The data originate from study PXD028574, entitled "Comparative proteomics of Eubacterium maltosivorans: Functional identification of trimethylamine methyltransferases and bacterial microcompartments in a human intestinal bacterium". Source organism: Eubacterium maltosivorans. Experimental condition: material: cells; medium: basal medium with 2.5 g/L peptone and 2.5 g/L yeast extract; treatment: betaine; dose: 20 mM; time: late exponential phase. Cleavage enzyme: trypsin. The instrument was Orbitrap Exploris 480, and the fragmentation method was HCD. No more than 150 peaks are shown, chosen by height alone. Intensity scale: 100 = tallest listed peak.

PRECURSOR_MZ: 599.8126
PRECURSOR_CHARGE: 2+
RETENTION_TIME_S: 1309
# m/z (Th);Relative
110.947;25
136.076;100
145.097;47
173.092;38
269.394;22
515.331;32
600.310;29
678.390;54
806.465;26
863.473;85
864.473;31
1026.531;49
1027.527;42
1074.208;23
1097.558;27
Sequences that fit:
1) TAYGQYLINR: very high, 99%
Modifications: none | Chemical formula: C54H83N15O16 | Calculated monoisotopic mass: 1197.6142 Da | Error: -3.0 ppm | Explained intensity: 84% | Protein match: Glucose-1-phosphate thymidylyltransferase (rfbA, A0A4P9C7Z4) | Position in protein: 276-285 | Neutral mass: 1197.611 Da | Order not shown by the fragments: L7-R10
Fragment annotation: 515.331 y4 | 678.390 y5 | 806.465 y6 | 863.473 y7 | 1026.531 y8 | 1097.558 y9 | 173.092 b2 | 145.097 a2 | 136.076 imm Y | 864.473 y7+i | 1027.527 y8+i